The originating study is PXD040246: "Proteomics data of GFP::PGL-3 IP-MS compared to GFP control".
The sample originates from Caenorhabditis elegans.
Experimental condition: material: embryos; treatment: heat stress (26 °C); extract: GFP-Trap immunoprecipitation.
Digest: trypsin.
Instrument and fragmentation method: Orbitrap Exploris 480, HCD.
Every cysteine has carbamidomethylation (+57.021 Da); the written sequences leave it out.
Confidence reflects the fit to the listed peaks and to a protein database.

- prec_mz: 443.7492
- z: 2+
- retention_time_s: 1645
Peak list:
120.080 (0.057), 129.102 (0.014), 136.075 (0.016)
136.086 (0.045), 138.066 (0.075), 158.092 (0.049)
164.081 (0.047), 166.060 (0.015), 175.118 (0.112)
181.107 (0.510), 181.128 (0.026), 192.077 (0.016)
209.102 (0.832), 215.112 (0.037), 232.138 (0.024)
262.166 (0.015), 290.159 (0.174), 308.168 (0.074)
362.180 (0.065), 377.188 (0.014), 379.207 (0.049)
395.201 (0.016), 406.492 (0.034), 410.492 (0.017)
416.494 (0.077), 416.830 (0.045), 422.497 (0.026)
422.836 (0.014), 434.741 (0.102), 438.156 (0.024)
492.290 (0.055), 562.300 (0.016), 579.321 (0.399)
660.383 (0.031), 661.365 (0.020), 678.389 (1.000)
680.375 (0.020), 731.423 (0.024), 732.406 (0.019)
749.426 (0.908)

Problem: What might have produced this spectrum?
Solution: HAVSLFGR [99%]

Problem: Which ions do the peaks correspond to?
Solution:
678.389  y6
749.426  y7
209.102  b2
181.107  a2
579.321  y5
290.159  b3-H2O
175.118  y1
434.741  precursor-H2O++
308.168  b3
362.180  y3-NH3
120.080  immonium F
492.290  y4
379.207  y3
158.092  y1-NH3
215.112  y2-NH3
660.383  y6-H2O
232.138  y2
731.423  y7-H2O
661.365  y6-NH3
732.406  y7-NH3
562.300  y5-NH3
395.201  b4
377.188  b4-H2O

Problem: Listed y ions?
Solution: y1, y2, y3, y4, y5, y6 and y7.